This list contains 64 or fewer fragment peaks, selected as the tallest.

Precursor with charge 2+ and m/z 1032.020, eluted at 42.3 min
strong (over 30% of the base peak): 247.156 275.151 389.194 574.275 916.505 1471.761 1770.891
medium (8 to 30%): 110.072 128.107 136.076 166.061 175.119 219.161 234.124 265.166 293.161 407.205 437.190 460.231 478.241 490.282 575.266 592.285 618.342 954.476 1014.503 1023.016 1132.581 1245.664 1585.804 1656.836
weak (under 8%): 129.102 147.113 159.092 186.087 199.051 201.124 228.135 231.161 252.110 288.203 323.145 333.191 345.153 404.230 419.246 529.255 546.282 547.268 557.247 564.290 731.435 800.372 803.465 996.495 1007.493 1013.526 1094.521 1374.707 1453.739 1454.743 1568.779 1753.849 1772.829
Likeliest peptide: [+42.0106]-IHNANPELTDGQIQAMLR [good, 90%]
Bonds covered: 14 of 17
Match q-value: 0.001
Taxon: Homo sapiens
Order taken from the database: T9-D10, G11-I13
Fragment assignments: 1471.76 -> y13, 275.15 -> b2-H2O, 916.51 -> y8, 574.28 -> b10++, 1770.89 -> y16, 389.19 -> b3-H2O, 1132.58 -> y10, 293.16 -> b2, 460.23 -> b4-H2O, 1585.80 -> y14, 110.07 -> immonium H, 1023.02 -> prec-H2O++, 1245.66 -> y11, 175.12 -> y1, 1656.84 -> y15, 1014.50 -> b9-H2O, 592.29 -> b5, 407.21 -> b3, 478.24 -> b4, 128.11 -> a1, 618.34 -> y5, 265.17 -> a2, 490.28 -> y4, 437.19 -> HNAN internal, 954.48 -> y17++, 1374.71 -> y12, 252.11 -> HN internal, 1753.85 -> y16-NH3, 186.09 -> NA internal, 1013.53 -> y9-H2O, 288.20 -> y2, 1454.74 -> y13-NH3, 800.37 -> b7-H2O, 323.15 -> HNA internal, 1568.78 -> y14-NH3, 419.25 -> y3, 1453.74 -> y13-H2O, 564.29 -> a5

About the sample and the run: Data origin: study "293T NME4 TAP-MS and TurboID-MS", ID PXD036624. This sample is of Homo sapiens origin. Recorded for this sample: strain: HEK293T; material: cells; treatment: bait: NME4. Digested with trypsin. Recorded with HCD fragmentation (instrument: Q Exactive HF).